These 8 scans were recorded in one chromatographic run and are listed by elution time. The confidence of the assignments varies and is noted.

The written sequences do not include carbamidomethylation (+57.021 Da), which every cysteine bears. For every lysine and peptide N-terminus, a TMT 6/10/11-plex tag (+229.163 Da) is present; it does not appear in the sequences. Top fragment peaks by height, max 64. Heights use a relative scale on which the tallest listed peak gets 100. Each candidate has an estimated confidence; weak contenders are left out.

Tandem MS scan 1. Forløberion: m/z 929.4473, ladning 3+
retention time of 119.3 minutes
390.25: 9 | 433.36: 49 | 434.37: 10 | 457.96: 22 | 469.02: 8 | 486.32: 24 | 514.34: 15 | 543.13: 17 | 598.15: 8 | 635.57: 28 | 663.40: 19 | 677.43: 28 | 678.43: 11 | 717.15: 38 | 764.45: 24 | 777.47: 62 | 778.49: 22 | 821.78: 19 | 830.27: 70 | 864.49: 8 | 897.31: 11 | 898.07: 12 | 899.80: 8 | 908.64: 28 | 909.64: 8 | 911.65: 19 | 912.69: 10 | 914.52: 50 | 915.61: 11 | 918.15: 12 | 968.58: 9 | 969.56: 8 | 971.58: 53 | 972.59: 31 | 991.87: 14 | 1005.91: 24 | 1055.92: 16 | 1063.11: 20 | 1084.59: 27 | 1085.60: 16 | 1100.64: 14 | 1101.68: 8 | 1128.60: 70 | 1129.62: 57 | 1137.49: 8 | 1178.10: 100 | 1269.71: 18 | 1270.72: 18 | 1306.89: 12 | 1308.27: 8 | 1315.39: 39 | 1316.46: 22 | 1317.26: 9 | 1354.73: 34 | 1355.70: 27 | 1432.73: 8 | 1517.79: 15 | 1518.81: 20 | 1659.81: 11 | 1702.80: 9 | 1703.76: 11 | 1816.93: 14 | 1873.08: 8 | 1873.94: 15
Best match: GNLYSFGCPEYGQLGHNS(+27.99)DGK
Posterior probability: 85%
Other candidates: none found
Mods: formylation on S18 | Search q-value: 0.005 | Source protein: Protein RCC2 (RCC2, Q9P258)
Fragment annotation:
390.25: 9 (?) | 433.36: 49 (y(2)) | 434.37: 10 (y(2) M+1) | 457.96: 22 (y(6)^2) | 469.02: 8 (?) | 486.32: 24 (y(7)^2 or a(3)) | 514.34: 15 (b(3)) | 543.13: 17 (y(8)^2) | 598.15: 8 (?) | 635.57: 28 (y(10)^2) | 663.40: 19 (y(4)) | 677.43: 28 (b(4)) | 678.43: 11 (b(4) M+1) | 717.15: 38 (y(11)^2) | 764.45: 24 (b(5)) | 777.47: 62 (y(5)) | 778.49: 22 (y(5) M+1) | 821.78: 19 (?) | 830.27: 70 (y(13)^2) | 864.49: 8 (?) | 897.31: 11 (?) | 898.07: 12 (?) | 899.80: 8 (?) | 908.64: 28 (b(14)^2) | 909.64: 8 (?) | 911.65: 19 (b(6)) | 912.69: 10 (b(6) M+1) | 914.52: 50 (y(6)) | 915.61: 11 (y(6) M+1) | 918.15: 12 (?) | 968.58: 9 (b(7)) | 969.56: 8 (?) | 971.58: 53 (y(7)) | 972.59: 31 (y(7) M+1) | 991.87: 14 (?) | 1005.91: 24 (b(16)^2) | 1055.92: 16 (y(17)^2) | 1063.11: 20 (?) | 1084.59: 27 (y(8)) | 1085.60: 16 (y(8) M+1) | 1100.64: 14 (a(8)) | 1101.68: 8 (?) | 1128.60: 70 (b(8)) | 1129.62: 57 (b(8) M+1) | 1137.49: 8 (y(18)^2) | 1178.10: 100 (?) | 1269.71: 18 (y(10)) | 1270.72: 18 (y(10) M+1) | 1306.89: 12 (?) | 1308.27: 8 (?) | 1315.39: 39 (?) | 1316.46: 22 (?) | 1317.26: 9 (?) | 1354.73: 34 (b(10)) | 1355.70: 27 (b(10) M+1) | 1432.73: 8 (y(11)) | 1517.79: 15 (b(11)) | 1518.81: 20 (?) | 1659.81: 11 (?) | 1702.80: 9 (b(13)) | 1703.76: 11 (b(13) M+1) | 1816.93: 14 (?) | 1873.08: 8 (b(15)) | 1873.94: 15 (?)

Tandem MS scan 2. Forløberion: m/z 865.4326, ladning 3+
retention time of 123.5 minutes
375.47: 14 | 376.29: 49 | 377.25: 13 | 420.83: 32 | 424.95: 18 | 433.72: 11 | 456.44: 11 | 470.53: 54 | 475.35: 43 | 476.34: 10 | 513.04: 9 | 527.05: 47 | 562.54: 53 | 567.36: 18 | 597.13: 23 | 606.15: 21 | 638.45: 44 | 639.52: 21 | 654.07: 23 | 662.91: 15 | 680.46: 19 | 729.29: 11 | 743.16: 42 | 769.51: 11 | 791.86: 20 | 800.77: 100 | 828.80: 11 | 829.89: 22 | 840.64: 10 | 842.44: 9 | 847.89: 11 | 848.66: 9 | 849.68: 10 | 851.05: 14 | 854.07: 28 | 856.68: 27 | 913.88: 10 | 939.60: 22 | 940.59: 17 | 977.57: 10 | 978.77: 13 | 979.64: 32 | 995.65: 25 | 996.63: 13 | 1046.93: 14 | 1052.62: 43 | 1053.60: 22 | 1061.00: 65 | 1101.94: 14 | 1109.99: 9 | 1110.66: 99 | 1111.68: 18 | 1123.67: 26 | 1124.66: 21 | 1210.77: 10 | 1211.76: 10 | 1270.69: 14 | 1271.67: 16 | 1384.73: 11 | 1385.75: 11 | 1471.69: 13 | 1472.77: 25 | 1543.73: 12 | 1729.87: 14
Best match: Q(+0.98)AHLCVLASNCDEPMYVK
Posterior probability: 90%
Other candidates: none found
Mods: deamidation on Q1 | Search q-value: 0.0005 | Source protein: Small ribosomal subunit protein eS12 (RPS12, P25398)
Fragment annotation:
375.47: 14 (?) | 376.29: 49 (y(1)) | 377.25: 13 (y(1) M+1) | 420.83: 32 (b(5)^2) | 424.95: 18 (?) | 433.72: 11 (?) | 456.44: 11 (?) | 470.53: 54 (b(6)^2) | 475.35: 43 (y(2)) | 476.34: 10 (y(2) M+1) | 513.04: 9 (?) | 527.05: 47 (b(7)^2) | 562.54: 53 (b(8)^2) | 567.36: 18 (b(3)) | 597.13: 23 (?) | 606.15: 21 (b(9)^2) | 638.45: 44 (y(3)) | 639.52: 21 (y(3) M+1) | 654.07: 23 (b(10)-18^2) | 662.91: 15 (b(10)^2) | 680.46: 19 (b(4)) | 729.29: 11 (?) | 743.16: 42 (b(11)^2) | 769.51: 11 (y(4)) | 791.86: 20 (?) | 800.77: 100 (b(12)^2) | 828.80: 11 (y(12)^2) | 829.89: 22 (?) | 840.64: 10 (?) | 842.44: 9 (?) | 847.89: 11 (?) | 848.66: 9 (?) | 849.68: 10 (?) | 851.05: 14 (?) | 854.07: 28 (?) | 856.68: 27 (?) | 913.88: 10 (b(14)^2) | 939.60: 22 (b(6)) | 940.59: 17 (?) | 977.57: 10 (y(6)-18) | 978.77: 13 (?) | 979.64: 32 (?) | 995.65: 25 (y(6)) | 996.63: 13 (y(6) M+1) | 1046.93: 14 (?) | 1052.62: 43 (b(7)) | 1053.60: 22 (b(7) M+1) | 1061.00: 65 (?) | 1101.94: 14 (?) | 1109.99: 9 (?) | 1110.66: 99 (y(7)) | 1111.68: 18 (y(7) M+1) | 1123.67: 26 (b(8)) | 1124.66: 21 (b(8) M+1) | 1210.77: 10 (b(9)) | 1211.76: 10 (?) | 1270.69: 14 (y(8)) | 1271.67: 16 (?) | 1384.73: 11 (y(9)) | 1385.75: 11 (y(9) M+1) | 1471.69: 13 (y(10)) | 1472.77: 25 (?) | 1543.73: 12 (?) | 1729.87: 14 (?)

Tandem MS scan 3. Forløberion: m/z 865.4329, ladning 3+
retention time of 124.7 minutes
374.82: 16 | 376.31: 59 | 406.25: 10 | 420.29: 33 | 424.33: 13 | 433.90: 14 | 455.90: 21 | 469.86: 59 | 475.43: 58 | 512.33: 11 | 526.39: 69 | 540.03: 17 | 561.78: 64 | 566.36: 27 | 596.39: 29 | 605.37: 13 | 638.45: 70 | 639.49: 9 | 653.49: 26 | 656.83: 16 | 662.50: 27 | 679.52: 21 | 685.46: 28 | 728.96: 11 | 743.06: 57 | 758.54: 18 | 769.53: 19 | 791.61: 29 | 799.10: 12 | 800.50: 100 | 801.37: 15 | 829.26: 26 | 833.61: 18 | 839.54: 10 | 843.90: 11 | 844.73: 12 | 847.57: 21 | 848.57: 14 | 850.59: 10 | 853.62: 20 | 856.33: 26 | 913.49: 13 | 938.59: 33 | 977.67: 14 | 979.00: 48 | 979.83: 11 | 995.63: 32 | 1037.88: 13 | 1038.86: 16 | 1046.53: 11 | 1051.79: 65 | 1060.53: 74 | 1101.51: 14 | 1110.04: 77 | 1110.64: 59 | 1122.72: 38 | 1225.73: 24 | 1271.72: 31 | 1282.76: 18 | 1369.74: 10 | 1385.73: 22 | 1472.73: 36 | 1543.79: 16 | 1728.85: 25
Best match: QAHLCVLASN(+0.98)CDEPMYVK
Posterior probability: 95%
Other candidates: none found
Mods: deamidation on N10 | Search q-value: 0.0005 | Source protein: Small ribosomal subunit protein eS12 (RPS12, P25398)
Fragment annotation:
374.82: 16 (?) | 376.31: 59 (y(1)) | 406.25: 10 (?) | 420.29: 33 (b(5)^2) | 424.33: 13 (?) | 433.90: 14 (y(5)^2) | 455.90: 21 (?) | 469.86: 59 (b(6)^2) | 475.43: 58 (y(2)) | 512.33: 11 (?) | 526.39: 69 (b(7)^2) | 540.03: 17 (?) | 561.78: 64 (b(8)^2) | 566.36: 27 (b(3)) | 596.39: 29 (b(9)-18^2) | 605.37: 13 (b(9)^2) | 638.45: 70 (y(3)) | 639.49: 9 (y(3) M+1) | 653.49: 26 (?) | 656.83: 16 (?) | 662.50: 27 (b(4)-17) | 679.52: 21 (b(4)) | 685.46: 28 (?) | 728.96: 11 (?) | 743.06: 57 (b(11)^2) | 758.54: 18 (?) | 769.53: 19 (y(4)) | 791.61: 29 (b(12)-18^2) | 799.10: 12 (?) | 800.50: 100 (b(12)^2) | 801.37: 15 (?) | 829.26: 26 (y(12)^2) | 833.61: 18 (?) | 839.54: 10 (b(5)) | 843.90: 11 (?) | 844.73: 12 (?) | 847.57: 21 (?) | 848.57: 14 (?) | 850.59: 10 (?) | 853.62: 20 (?) | 856.33: 26 (?) | 913.49: 13 (b(14)^2) | 938.59: 33 (b(6)) | 977.67: 14 (y(6)-18) | 979.00: 48 (b(15)^2) | 979.83: 11 (?) | 995.63: 32 (y(6)) | 1037.88: 13 (?) | 1038.86: 16 (?) | 1046.53: 11 (?) | 1051.79: 65 (b(7) or b(16)-18^2) | 1060.53: 74 (b(16)^2) | 1101.51: 14 (?) | 1110.04: 77 (b(17)^2) | 1110.64: 59 (y(7)) | 1122.72: 38 (b(8)) | 1225.73: 24 (?) | 1271.72: 31 (?) | 1282.76: 18 (?) | 1369.74: 10 (?) | 1385.73: 22 (y(9)) | 1472.73: 36 (y(10)) | 1543.79: 16 (y(11)) | 1728.85: 25 (b(13))

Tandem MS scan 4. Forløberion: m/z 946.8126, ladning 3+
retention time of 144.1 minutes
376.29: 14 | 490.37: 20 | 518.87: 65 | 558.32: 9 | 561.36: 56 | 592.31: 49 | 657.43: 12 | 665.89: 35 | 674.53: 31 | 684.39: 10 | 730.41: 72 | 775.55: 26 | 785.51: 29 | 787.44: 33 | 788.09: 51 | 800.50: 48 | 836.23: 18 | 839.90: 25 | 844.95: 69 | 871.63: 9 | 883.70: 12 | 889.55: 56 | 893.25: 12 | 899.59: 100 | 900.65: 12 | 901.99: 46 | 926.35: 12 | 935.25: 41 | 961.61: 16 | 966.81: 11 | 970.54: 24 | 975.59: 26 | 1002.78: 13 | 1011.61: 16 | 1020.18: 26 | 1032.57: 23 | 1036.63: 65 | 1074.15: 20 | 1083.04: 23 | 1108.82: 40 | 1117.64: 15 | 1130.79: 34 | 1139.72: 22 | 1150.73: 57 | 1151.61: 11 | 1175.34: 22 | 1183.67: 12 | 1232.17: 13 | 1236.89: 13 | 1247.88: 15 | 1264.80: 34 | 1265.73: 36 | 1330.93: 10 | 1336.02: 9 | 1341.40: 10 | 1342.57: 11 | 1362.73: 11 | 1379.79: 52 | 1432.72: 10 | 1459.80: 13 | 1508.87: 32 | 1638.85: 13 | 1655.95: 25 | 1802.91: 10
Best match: NVNNEVHFFENN(+0.98)NFNTIANK
Posterior probability: 70%
Other candidates: NVNNEVHFFEN(+0.98)NNFNTIANK, 20%; NVNNEVHFFENNN(+0.98)FNTIANK, 5%
Source protein: Eukaryotic translation initiation factor 2A (EIF2A, Q9BY44)
Fragment annotation, assuming the first:
376.29: 14 (y(1)) | 490.37: 20 (y(2)) | 518.87: 65 (b(7)^2 or y(7)^2) | 558.32: 9 (?) | 561.36: 56 (y(3)) | 592.31: 49 (b(8)^2) | 657.43: 12 (?) | 665.89: 35 (b(9)^2) | 674.53: 31 (y(4)) | 684.39: 10 (?) | 730.41: 72 (b(10)^2) | 775.55: 26 (y(5)) | 785.51: 29 (?) | 787.44: 33 (b(11)^2) | 788.09: 51 (?) | 800.50: 48 (b(5)) | 836.23: 18 (?) | 839.90: 25 (?) | 844.95: 69 (b(12)^2) | 871.63: 9 (y(6)-18) | 883.70: 12 (?) | 889.55: 56 (y(6)) | 893.25: 12 (y(13)-18^2 or b(13)-18^2) | 899.59: 100 (b(6)) | 900.65: 12 (b(6) M+1) | 901.99: 46 (y(13)^2 or b(13)^2) | 926.35: 12 (?) | 935.25: 41 (?) | 961.61: 16 (y(14)-18^2) | 966.81: 11 (?) | 970.54: 24 (y(14)^2) | 975.59: 26 (b(14)^2) | 1002.78: 13 (?) | 1011.61: 16 (?) | 1020.18: 26 (y(15)^2) | 1032.57: 23 (b(15)^2) | 1036.63: 65 (y(7) or b(7)) | 1074.15: 20 (b(16)-18^2) | 1083.04: 23 (b(16)^2) | 1108.82: 40 (?) | 1117.64: 15 (?) | 1130.79: 34 (b(17)-18^2) | 1139.72: 22 (b(17)^2) | 1150.73: 57 (y(8)) | 1151.61: 11 (y(8) M+1) | 1175.34: 22 (b(18)^2) | 1183.67: 12 (b(8)) | 1232.17: 13 (b(19)^2) | 1236.89: 13 (?) | 1247.88: 15 (?) | 1264.80: 34 (?) | 1265.73: 36 (y(9)) | 1330.93: 10 (?) | 1336.02: 9 (?) | 1341.40: 10 (?) | 1342.57: 11 (?) | 1362.73: 11 (y(10)-17) | 1379.79: 52 (y(10)) | 1432.72: 10 (?) | 1459.80: 13 (b(10)) | 1508.87: 32 (y(11)) | 1638.85: 13 (y(12)-17) | 1655.95: 25 (y(12)) | 1802.91: 10 (b(13) or y(13))

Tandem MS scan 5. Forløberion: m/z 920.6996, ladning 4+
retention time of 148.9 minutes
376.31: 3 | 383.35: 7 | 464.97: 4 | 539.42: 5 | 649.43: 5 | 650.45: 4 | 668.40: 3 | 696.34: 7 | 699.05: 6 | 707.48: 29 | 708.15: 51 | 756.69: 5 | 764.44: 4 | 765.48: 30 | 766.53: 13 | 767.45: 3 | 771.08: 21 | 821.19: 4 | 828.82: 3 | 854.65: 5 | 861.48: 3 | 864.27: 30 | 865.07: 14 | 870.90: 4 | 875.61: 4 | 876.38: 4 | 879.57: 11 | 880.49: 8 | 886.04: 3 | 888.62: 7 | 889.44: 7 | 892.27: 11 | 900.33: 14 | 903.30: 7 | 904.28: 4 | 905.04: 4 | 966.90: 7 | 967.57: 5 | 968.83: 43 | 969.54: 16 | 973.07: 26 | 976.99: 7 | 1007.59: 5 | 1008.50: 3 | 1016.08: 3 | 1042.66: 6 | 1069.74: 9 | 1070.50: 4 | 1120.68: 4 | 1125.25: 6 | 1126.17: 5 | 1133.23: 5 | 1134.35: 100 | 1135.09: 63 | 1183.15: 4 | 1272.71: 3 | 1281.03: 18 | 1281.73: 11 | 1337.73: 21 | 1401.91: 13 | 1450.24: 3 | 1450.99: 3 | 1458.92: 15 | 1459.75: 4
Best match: KPEDW(+31.99)DEEMDGEWEPPVIQNPEYK
Posterior probability: 50%
Other candidates: KPEDWDEEMDGEW(+31.99)EPPVIQNPEYK, 15%; KPEDWDEEM(+31.99)DGEWEPPVIQNPEYK, 15%
Source protein: Calreticulin (CALR, P27797)
Fragment annotation, assuming the first:
376.31: 3 (y(1)) | 383.35: 7 (y(4)^2) | 464.97: 4 (b(4)^2) | 539.42: 5 (y(2)) | 649.43: 5 (?) | 650.45: 4 (?) | 668.40: 3 (y(3)) | 696.34: 7 (?) | 699.05: 6 (?) | 707.48: 29 (y(10)^2) | 708.15: 51 (?) | 756.69: 5 (?) | 764.44: 4 (?) | 765.48: 30 (y(4)) | 766.53: 13 (y(4) M+1) | 767.45: 3 (?) | 771.08: 21 (?) | 821.19: 4 (?) | 828.82: 3 (?) | 854.65: 5 (?) | 861.48: 3 (y(5)-18) | 864.27: 30 (?) | 865.07: 14 (?) | 870.90: 4 (?) | 875.61: 4 (?) | 876.38: 4 (?) | 879.57: 11 (y(5)) | 880.49: 8 (?) | 886.04: 3 (?) | 888.62: 7 (?) | 889.44: 7 (?) | 892.27: 11 (?) | 900.33: 14 (?) | 903.30: 7 (?) | 904.28: 4 (?) | 905.04: 4 (?) | 966.90: 7 (?) | 967.57: 5 (?) | 968.83: 43 (?) | 969.54: 16 (?) | 973.07: 26 (?) | 976.99: 7 (?) | 1007.59: 5 (y(6)) | 1008.50: 3 (y(6) M+1) | 1016.08: 3 (?) | 1042.66: 6 (?) | 1069.74: 9 (b(13)^2) | 1070.50: 4 (?) | 1120.68: 4 (y(7)) | 1125.25: 6 (?) | 1126.17: 5 (?) | 1133.23: 5 (?) | 1134.35: 100 (b(14)^2) | 1135.09: 63 (?) | 1183.15: 4 (?) | 1272.71: 3 (?) | 1281.03: 18 (b(17)^2) | 1281.73: 11 (?) | 1337.73: 21 (?) | 1401.91: 13 (?) | 1450.24: 3 (?) | 1450.99: 3 (?) | 1458.92: 15 (?) | 1459.75: 4 (?)

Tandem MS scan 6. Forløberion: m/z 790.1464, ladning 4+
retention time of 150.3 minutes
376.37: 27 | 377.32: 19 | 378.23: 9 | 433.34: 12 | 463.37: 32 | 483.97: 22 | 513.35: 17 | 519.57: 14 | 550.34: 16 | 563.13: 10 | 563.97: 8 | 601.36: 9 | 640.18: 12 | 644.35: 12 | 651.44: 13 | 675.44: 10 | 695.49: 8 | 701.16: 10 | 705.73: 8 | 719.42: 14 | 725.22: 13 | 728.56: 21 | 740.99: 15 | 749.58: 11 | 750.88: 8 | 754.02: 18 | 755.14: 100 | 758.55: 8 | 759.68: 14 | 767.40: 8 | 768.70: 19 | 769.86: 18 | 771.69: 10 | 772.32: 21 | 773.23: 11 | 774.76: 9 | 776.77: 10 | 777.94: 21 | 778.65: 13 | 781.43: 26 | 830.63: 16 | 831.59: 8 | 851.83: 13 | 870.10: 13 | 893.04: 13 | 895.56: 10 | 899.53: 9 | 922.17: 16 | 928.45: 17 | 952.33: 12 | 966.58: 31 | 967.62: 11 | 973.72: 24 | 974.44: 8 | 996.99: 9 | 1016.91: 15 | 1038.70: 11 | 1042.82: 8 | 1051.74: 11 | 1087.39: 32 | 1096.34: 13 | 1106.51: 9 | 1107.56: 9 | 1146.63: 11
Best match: FPPPQELSQDSFGSQASSAPSMTSSK as its M+1 isotope
Posterior probability: 99%
Other candidates: none found
Mods: only the fixed ones | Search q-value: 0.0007 | Source protein: AT-rich interactive domain-containing protein 1A (ARID1A, O14497)
Fragment annotation:
376.37: 27 (y(1)) | 377.32: 19 (?) | 378.23: 9 (?) | 433.34: 12 (?) | 463.37: 32 (y(2)) | 483.97: 22 (y(7)^2) | 513.35: 17 (?) | 519.57: 14 (?) | 550.34: 16 (y(3)) | 563.13: 10 (?) | 563.97: 8 (?) | 601.36: 9 (?) | 640.18: 12 (?) | 644.35: 12 (?) | 651.44: 13 (y(4)) | 675.44: 10 (?) | 695.49: 8 (?) | 701.16: 10 (?) | 705.73: 8 (y(12)^2) | 719.42: 14 (?) | 725.22: 13 (?) | 728.56: 21 (?) | 740.99: 15 (?) | 749.58: 11 (y(13)^2) | 750.88: 8 (?) | 754.02: 18 (?) | 755.14: 100 (?) | 758.55: 8 (?) | 759.68: 14 (?) | 767.40: 8 (?) | 768.70: 19 (?) | 769.86: 18 (?) | 771.69: 10 (?) | 772.32: 21 (?) | 773.23: 11 (?) | 774.76: 9 (?) | 776.77: 10 (?) | 777.94: 21 (y(14)^2) | 778.65: 13 (?) | 781.43: 26 (?) | 830.63: 16 (b(13)^2) | 831.59: 8 (?) | 851.83: 13 (?) | 870.10: 13 (?) | 893.04: 13 (?) | 895.56: 10 (?) | 899.53: 9 (?) | 922.17: 16 (?) | 928.45: 17 (?) | 952.33: 12 (?) | 966.58: 31 (y(7)) | 967.62: 11 (y(7) M+1) | 973.72: 24 (b(16)^2) | 974.44: 8 (?) | 996.99: 9 (?) | 1016.91: 15 (?) | 1038.70: 11 (b(7)) | 1042.82: 8 (?) | 1051.74: 11 (?) | 1087.39: 32 (b(19)-18^2) | 1096.34: 13 (b(19)^2) | 1106.51: 9 (?) | 1107.56: 9 (?) | 1146.63: 11 (?)

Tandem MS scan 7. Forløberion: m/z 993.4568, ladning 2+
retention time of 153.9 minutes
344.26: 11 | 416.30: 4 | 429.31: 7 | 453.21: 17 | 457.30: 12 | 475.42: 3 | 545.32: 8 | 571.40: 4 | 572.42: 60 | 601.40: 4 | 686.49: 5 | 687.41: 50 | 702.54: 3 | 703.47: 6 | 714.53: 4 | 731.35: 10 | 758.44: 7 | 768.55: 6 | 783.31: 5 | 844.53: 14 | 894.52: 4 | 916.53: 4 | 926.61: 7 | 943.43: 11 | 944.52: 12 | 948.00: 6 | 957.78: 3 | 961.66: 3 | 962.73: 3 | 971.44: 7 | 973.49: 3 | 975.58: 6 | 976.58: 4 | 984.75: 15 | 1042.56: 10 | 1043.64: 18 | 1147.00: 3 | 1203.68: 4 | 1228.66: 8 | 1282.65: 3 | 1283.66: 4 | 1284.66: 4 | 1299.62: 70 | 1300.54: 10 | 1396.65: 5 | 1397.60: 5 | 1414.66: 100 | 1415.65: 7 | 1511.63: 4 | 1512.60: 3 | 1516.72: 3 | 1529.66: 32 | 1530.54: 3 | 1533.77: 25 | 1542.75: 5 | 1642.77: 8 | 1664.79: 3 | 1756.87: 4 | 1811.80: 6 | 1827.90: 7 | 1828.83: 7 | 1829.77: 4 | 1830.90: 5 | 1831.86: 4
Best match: NIN(+0.98)DAWVCTNDMFR
Posterior probability: 99%
Other candidates: none found
Mods: deamidation on N3 | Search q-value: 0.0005 | Source protein: Nuclear transport factor 2 (NUTF2, P61970)
Fragment annotation:
344.26: 11 (b(1)) | 416.30: 4 (?) | 429.31: 7 (a(2)) | 453.21: 17 (y(3)) | 457.30: 12 (b(2)) | 475.42: 3 (?) | 545.32: 8 (?) | 571.40: 4 (?) | 572.42: 60 (b(3)) | 601.40: 4 (?) | 686.49: 5 (?) | 687.41: 50 (b(4)) | 702.54: 3 (?) | 703.47: 6 (?) | 714.53: 4 (?) | 731.35: 10 (?) | 758.44: 7 (b(5)) | 768.55: 6 (?) | 783.31: 5 (y(6)) | 844.53: 14 (?) | 894.52: 4 (?) | 916.53: 4 (a(6)) | 926.61: 7 (b(6)-18) | 943.43: 11 (y(7)) | 944.52: 12 (b(6)) | 948.00: 6 (?) | 957.78: 3 (?) | 961.66: 3 (?) | 962.73: 3 (?) | 971.44: 7 (?) | 973.49: 3 (?) | 975.58: 6 (?) | 976.58: 4 (?) | 984.75: 15 (precursor-18^2) | 1042.56: 10 (y(8)) | 1043.64: 18 (b(7)) | 1147.00: 3 (?) | 1203.68: 4 (b(8)) | 1228.66: 8 (y(9)) | 1282.65: 3 (y(10)-17) | 1283.66: 4 (?) | 1284.66: 4 (?) | 1299.62: 70 (y(10)) | 1300.54: 10 (y(10) M+1) | 1396.65: 5 (y(11)-18) | 1397.60: 5 (?) | 1414.66: 100 (y(11)) | 1415.65: 7 (y(11) M+1) | 1511.63: 4 (y(12)-18) | 1512.60: 3 (?) | 1516.72: 3 (b(11)-17) | 1529.66: 32 (y(12)) | 1530.54: 3 (y(12) M+1) | 1533.77: 25 (b(11)) | 1542.75: 5 (?) | 1642.77: 8 (y(13)) | 1664.79: 3 (b(12)) | 1756.87: 4 (?) | 1811.80: 6 (b(13)) | 1827.90: 7 (?) | 1828.83: 7 (?) | 1829.77: 4 (?) | 1830.90: 5 (?) | 1831.86: 4 (?)

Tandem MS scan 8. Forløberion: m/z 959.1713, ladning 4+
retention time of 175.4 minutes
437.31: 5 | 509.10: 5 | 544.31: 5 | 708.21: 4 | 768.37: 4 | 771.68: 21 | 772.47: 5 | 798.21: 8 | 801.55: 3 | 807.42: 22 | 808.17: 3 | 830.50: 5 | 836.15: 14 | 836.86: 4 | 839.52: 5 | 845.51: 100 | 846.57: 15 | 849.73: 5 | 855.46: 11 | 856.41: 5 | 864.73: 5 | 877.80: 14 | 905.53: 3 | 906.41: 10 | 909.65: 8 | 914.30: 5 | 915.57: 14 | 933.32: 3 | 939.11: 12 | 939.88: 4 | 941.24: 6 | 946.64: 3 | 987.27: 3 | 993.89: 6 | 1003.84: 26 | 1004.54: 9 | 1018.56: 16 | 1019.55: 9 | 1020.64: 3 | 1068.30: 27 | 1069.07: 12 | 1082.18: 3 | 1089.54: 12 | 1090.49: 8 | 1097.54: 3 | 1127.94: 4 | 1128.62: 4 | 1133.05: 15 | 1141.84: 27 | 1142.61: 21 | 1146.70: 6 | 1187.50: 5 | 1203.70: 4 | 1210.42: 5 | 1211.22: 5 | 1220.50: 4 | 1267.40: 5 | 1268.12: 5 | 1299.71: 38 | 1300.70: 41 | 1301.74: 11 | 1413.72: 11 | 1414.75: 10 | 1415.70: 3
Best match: QADRDWYMMDEGYDEFHNPLAYSSEDYVR as its M+2 isotope
Posterior probability: 90%
Other candidates: Q(+0.98)ADRDWYMMDEGYDEFHNPLAYSSEDYVR as its M+1 isotope, 5%
Mods: only the fixed ones | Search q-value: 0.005 | Source protein: Pre-mRNA-splicing factor ATP-dependent RNA helicase PRP16 (DHX38, Q92620)
Fragment annotation, assuming the first:
437.31: 5 (y(3)) | 509.10: 5 (?) | 544.31: 5 (b(3)) | 708.21: 4 (?) | 768.37: 4 (y(6)) | 771.68: 21 (b(10)^2) | 772.47: 5 (?) | 798.21: 8 (?) | 801.55: 3 (?) | 807.42: 22 (b(17)^3) | 808.17: 3 (?) | 830.50: 5 (?) | 836.15: 14 (b(11)^2) | 836.86: 4 (?) | 839.52: 5 (?) | 845.51: 100 (b(18)^3) | 846.57: 15 (?) | 849.73: 5 (?) | 855.46: 11 (y(7)) | 856.41: 5 (y(7) M+1) | 864.73: 5 (?) | 877.80: 14 (b(19)^3) | 905.53: 3 (?) | 906.41: 10 (?) | 909.65: 8 (?) | 914.30: 5 (?) | 915.57: 14 (?) | 933.32: 3 (?) | 939.11: 12 (?) | 939.88: 4 (?) | 941.24: 6 (?) | 946.64: 3 (?) | 987.27: 3 (?) | 993.89: 6 (?) | 1003.84: 26 (b(14)^2) | 1004.54: 9 (?) | 1018.56: 16 (y(8)) | 1019.55: 9 (y(8) M+1) | 1020.64: 3 (?) | 1068.30: 27 (b(15)^2) | 1069.07: 12 (?) | 1082.18: 3 (?) | 1089.54: 12 (y(9)) | 1090.49: 8 (y(9) M+1) | 1097.54: 3 (?) | 1127.94: 4 (?) | 1128.62: 4 (?) | 1133.05: 15 (?) | 1141.84: 27 (b(16)^2) | 1142.61: 21 (?) | 1146.70: 6 (?) | 1187.50: 5 (?) | 1203.70: 4 (y(20)^2) | 1210.42: 5 (?) | 1211.22: 5 (?) | 1220.50: 4 (?) | 1267.40: 5 (?) | 1268.12: 5 (?) | 1299.71: 38 (y(11)) | 1300.70: 41 (?) | 1301.74: 11 (?) | 1413.72: 11 (y(12)) | 1414.75: 10 (y(12) M+1) | 1415.70: 3 (?)

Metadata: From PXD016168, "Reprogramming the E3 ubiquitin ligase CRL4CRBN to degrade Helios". The sample was sourced from Homo sapiens. The sample: run type: fraction series; strain: Jurkat; material: cells; health: T-cell acute lymphoblastic leukemia cell line; time: 4 hours; tmt channels: vehicle (DMSO) x3, ALV1 1 µM, ALV2 1 µM; fraction: 13. Cleavage enzyme: trypsin. Fragment spectra were generated by CID and measured on Orbitrap Fusion Lumos. Fragment m/z values are accurate only to about 0.5.